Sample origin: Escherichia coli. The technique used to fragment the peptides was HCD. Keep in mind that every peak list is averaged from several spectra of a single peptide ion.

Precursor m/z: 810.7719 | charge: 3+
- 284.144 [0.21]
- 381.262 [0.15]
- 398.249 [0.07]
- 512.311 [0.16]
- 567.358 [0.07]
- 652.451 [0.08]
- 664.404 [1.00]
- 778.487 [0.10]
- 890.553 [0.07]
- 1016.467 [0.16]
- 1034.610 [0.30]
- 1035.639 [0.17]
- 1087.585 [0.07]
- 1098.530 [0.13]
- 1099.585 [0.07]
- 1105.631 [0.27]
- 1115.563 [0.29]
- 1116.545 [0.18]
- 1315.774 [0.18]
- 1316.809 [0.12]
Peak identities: y7 at 890.553 | y9 +GS at 1034.610 | y10 +A at 1105.631 | y12 +PL at 1315.774 | b10 at 1016.467 | b11 +V at 1115.563 | b11-NH3 at 1098.530
Shortlist: {"SGELPVDNFGVPLAGSL[Label:13C(6)]IPWIDK": "uncertain, 60%"}